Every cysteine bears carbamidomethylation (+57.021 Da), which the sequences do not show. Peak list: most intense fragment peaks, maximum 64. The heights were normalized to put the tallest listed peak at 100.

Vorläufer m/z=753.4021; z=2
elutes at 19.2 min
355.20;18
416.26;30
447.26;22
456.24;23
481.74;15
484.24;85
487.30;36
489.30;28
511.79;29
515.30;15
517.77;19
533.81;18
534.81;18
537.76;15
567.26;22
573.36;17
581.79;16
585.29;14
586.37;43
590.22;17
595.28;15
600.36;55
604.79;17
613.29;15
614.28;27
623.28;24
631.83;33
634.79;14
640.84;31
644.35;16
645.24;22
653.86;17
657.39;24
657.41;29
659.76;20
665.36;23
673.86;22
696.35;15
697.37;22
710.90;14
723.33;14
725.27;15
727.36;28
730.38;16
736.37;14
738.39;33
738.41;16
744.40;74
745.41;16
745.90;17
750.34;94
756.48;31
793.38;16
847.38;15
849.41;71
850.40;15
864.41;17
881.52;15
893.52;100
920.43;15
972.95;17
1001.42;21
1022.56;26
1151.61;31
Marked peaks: b3+ (355.20); y3+ (416.26); y8++ (447.26); b4+ (484.24); y4+ (487.30); y9++ (511.79); a5+ (585.29); y5+ (586.37); b5-H2O+ (595.28); b5+ (613.29); y11-NH3++ (631.83); y6+ (657.41); prec-H2O++ (744.40); b6+ (750.34); y7+ (756.48); b7+ (849.41); y8+ (893.52); y9+ (1022.56); y10+ (1151.61)
Candidate: [Delta:H(2)C(2)]-SLQEEHVAVAQLR
Est. probability: 0.90
Next best: nothing close
Calculated mass: 1504.7998 Da
Precursor mass error: -6.7 ppm
Matched intensity: 47%
Protein: Plectin (PLEC, Q15149)
Location: 1732-1744
Protein's organism: Homo sapiens
Precursor neutral mass: 1504.790 Da

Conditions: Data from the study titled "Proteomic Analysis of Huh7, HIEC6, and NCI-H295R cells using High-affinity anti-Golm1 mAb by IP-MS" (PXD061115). Organism of origin: Homo sapiens. The sample: strain: HIEC-6; treatment: control IgG pull-down; extract: immunoprecipitation. Protease: trypsin. The peptides were measured on Bruker Daltonics timsTOF series.